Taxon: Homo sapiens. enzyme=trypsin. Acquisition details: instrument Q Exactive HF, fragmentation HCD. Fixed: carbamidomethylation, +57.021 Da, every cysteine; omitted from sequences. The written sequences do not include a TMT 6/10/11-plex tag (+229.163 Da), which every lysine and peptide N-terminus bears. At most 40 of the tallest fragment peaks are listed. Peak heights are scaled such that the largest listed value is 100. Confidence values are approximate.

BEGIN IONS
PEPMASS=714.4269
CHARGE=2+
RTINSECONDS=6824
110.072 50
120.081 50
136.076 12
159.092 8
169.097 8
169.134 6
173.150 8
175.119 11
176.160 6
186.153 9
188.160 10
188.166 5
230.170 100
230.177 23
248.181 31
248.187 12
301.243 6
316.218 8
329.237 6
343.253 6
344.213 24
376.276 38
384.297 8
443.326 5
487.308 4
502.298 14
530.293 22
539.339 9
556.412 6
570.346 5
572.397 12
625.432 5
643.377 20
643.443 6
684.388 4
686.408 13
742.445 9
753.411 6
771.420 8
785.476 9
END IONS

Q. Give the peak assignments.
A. 376.276 y1, 539.339 y2, 686.408 y3, 785.476 y4, 344.213 b1, 530.293 b2, 643.377 b3, 742.445 b4, 316.218 a1, 502.298 a2, 120.081 imm(F), 136.076 imm(Y), 159.092 imm(W), 230.170 cleaved tag

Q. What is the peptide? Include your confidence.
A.
1. NWLVFYK (0.99)

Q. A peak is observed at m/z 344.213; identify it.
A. The peak at m/z 344.213 is the ion b1, which here means the first residue (N), charge 1+.